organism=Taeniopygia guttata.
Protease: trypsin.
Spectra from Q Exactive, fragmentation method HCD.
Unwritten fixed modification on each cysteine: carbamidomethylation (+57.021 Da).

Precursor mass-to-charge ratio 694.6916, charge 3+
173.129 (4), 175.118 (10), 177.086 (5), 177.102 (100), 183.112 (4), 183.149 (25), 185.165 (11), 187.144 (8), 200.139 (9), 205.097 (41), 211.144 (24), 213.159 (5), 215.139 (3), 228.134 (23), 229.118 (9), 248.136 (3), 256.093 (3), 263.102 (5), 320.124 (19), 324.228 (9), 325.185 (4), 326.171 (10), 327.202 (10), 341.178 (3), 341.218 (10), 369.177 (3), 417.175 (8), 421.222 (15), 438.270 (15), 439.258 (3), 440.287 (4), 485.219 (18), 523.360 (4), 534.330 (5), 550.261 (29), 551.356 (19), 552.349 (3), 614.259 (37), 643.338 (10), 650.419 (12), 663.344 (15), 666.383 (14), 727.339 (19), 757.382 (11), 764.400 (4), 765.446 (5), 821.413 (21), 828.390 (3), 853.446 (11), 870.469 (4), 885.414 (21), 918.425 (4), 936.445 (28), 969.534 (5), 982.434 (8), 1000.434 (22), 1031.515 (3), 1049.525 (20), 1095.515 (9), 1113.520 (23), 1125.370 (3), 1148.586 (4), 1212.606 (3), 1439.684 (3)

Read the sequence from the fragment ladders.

Precursor record: m/z 694.6916 | charge 3+ | neutral mass 2081.053 Da.

With water plus a proton (19.018) as the starting point, the y ladder from the C-terminus reads:
y1 175.118: +156.100 = R
y3 485.219: +310.101 = a gap that may be M(+15.99) + Y (this step gives no order)
y4 614.259: +129.040 = E
y5 727.339: +113.080 = L/I
y6 828.390: +101.051 = T
y7 885.414: +57.024 = G
y8 1000.434: +115.020 = D
y9 1113.520: +113.086 = L/I
y10 1212.606: +99.086 = V
From the last y ion to the intact peptide (MH+): 869.45 = residues not identified by this step

Here is the b series, read from the N-terminus and starting from a proton (1.007):
b2 205.097: +204.090 = a gap that may be F + G (this step gives no order)
b3 320.124: +115.027 = D
b4 417.175: +97.051 = P
b6 643.338: +226.163 = perhaps L/I + L/I
b7 757.382: +114.044 = N
b8 870.469: +113.087 = L/I
b9 969.534: +99.065 = V

Sequence with mass gaps: <204.090>DP<226.163>NLVLDGTLE<310.101>R. L is written for L/I.

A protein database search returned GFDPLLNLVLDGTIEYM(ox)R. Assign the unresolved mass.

GF weighs 204.090, for the gap of 204.090.
LL weighs 226.168, for the gap of 226.163.
YM(ox) weighs 310.099, for the gap of 310.101.
Whole peptide: calculated 2081.050 Da, measured 2081.053.

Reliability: 0.99
What each peak is:
| m/z | ion |
|---|---|
| 175.118 | y1 |
| 177.102 | a2 |
| 183.149 | int. PL-CO |
| 185.165 | int. LV-CO |
| 187.144 | int. TI-CO |
| 200.139 | int. LN-CO |
| 205.097 | b2 |
| 211.144 | int. PL |
| 213.159 | int. LV |
| 215.139 | int. TI |
| 228.134 | int. LN |
| 229.118 | int. LD |
| 263.102 | int. FD |
| 320.124 | b3 |
| 324.228 | int. PLL |
| 326.171 | int. DPL |
| 327.202 | int. NLV |
| 341.218 | int. LLN |
| 417.175 | b4 |
| 438.270 | int. PLLN |
| 440.287 | int. LNLV |
| 485.219 | y3 |
| 550.261 | y4-CH4SO |
| 551.356 | int. PLLNL |
| 614.259 | y4 |
| 643.338 | b6 |
| 650.419 | int. PLLNLV |
| 663.344 | y11 2+ |
| 727.339 | y5 |
| 757.382 | b7 |
| 821.413 | y7-CH4SO |
| 828.390 | y6 |
| 853.446 | b8-NH3 |
| 870.469 | b8 |
| 885.414 | y7 |
| 936.445 | y8-CH4SO |
| 969.534 | b9 |
| 982.434 | y8-H2O |
| 1000.434 | y8 |
| 1049.525 | y9-CH4SO |
| 1095.515 | y9-H2O |
| 1113.520 | y9 |
| 1148.586 | y10-CH4SO |
| 1212.606 | y10 |